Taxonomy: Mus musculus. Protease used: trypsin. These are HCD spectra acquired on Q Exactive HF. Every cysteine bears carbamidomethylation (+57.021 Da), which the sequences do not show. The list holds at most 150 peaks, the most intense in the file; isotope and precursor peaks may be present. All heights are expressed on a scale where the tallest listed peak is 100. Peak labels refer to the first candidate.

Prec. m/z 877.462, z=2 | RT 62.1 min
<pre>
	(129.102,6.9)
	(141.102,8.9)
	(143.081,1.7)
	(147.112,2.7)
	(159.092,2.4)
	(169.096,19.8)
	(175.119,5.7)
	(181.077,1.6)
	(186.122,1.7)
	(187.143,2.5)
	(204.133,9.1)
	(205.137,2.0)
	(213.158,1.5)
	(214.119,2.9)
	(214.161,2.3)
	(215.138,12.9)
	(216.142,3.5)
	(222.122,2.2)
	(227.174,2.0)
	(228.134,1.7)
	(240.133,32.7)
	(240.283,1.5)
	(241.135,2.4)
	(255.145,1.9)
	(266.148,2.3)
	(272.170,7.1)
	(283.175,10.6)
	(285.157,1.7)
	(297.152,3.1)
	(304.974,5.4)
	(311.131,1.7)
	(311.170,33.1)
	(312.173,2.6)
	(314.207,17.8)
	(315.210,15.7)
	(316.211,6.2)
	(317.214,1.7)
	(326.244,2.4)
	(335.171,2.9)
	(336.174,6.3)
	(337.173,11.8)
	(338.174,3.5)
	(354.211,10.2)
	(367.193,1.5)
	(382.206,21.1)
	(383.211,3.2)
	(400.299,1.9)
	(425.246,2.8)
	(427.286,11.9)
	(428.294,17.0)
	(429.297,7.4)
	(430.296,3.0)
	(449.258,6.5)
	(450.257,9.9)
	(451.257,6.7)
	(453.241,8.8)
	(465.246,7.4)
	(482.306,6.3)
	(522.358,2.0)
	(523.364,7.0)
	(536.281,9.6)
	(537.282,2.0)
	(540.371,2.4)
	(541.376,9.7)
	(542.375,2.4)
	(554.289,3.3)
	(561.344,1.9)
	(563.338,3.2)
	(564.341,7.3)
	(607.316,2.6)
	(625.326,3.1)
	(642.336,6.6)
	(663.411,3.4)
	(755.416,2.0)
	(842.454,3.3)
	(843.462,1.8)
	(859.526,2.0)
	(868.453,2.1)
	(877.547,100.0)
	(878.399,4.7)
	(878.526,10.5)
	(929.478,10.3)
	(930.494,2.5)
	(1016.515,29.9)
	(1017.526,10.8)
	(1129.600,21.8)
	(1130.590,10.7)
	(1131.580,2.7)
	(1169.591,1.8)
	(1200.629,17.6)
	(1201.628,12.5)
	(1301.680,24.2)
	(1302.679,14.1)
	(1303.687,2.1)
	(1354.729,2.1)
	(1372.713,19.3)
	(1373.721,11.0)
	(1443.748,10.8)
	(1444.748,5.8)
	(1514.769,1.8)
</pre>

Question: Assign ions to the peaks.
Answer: 141.102 is a2 | 143.081 is internal AA | 169.096 is b2 | 175.119 is y1 | 214.119 is internal AAA | 222.122 is b3-H2O | 240.133 is b3 | 241.135 is b3 M+1 | 255.145 is y2-NH3 | 272.170 is y2 | 283.175 is a4 | 311.170 is b4 | 312.173 is b4 M+1 | 354.211 is a5 | 382.206 is b5 | 383.211 is b5 M+1 | 425.246 is a6 | 453.241 is b6 | 482.306 is y4 | 536.281 is b7-H2O | 537.282 is b7-H2O M+1 | 554.289 is b7 | 607.316 is b8-H2O | 625.326 is b8 | 642.336 is y5 | 755.416 is y6 | 842.454 is y7 | 843.462 is y7 M+1 | 868.453 is prec-H2O++ | 929.478 is y8 | 1016.515 is y9 | 1017.526 is y9 M+1 | 1129.600 is y10 | 1200.629 is y11 | 1201.628 is y11 M+1 | 1301.680 is y12 | 1302.679 is y12 M+1 | 1303.687 is y12 M+2 | 1372.713 is y13 | 1373.721 is y13 M+1 | 1443.748 is y14 | 1444.748 is y14 M+1

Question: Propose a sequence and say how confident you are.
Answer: APAAAATALSSSICPLPR
Reliability: firm
Also possible: nothing close

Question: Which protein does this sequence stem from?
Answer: Doublesex- and mab-3-related transcription factor B1 (Dmrtb1, A2A9I7), residues 75 to 92.

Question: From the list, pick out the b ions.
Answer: b2, b3, b4, b5, b6, b7 and b8.